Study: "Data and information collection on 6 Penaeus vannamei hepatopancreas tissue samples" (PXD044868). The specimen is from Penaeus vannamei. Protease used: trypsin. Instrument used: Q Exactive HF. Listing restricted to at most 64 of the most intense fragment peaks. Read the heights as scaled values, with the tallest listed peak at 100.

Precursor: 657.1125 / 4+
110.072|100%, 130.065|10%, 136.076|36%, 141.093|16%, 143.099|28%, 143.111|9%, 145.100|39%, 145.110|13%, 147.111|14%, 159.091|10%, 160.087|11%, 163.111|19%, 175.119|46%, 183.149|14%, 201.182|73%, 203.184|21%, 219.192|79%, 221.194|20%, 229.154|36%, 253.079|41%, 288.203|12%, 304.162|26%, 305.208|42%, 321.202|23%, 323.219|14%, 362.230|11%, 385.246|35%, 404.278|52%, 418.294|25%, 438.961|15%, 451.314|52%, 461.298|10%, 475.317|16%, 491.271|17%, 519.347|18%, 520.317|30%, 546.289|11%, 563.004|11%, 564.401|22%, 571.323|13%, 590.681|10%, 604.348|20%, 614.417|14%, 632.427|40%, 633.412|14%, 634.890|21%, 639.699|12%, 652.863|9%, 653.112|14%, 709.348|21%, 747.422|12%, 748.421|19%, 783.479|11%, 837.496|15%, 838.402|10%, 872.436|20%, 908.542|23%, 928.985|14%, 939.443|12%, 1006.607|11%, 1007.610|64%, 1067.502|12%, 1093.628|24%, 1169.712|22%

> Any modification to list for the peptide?
Yes. To report: an iTRAQ 8-plex tag on the N-terminus and an iTRAQ 8-plex tag on K6.

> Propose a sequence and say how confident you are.
(+304.21)-ITLHLK(+304.21)EDQTEYLEER
Confidence: 99%

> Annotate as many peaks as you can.
175.119 -> y1, 304.162 -> y2, 546.289 -> y4, 709.348 -> y5, 838.402 -> y6, 939.443 -> y7, 1067.502 -> y8, 872.436 -> y11++, 928.985 -> y12++, 418.294 -> b1, 519.347 -> b2, 632.427 -> b3, 385.246 -> b4++, 438.961 -> b6+++, 520.317 -> b8+++, 563.004 -> b9+++, 639.699 -> b11+++, 614.417 -> b3-H2O, 652.863 -> prec-NH3++++, 110.072 -> Imm-H, 136.076 -> Imm-Y, 653.112 -> prec-NH3++++ 13C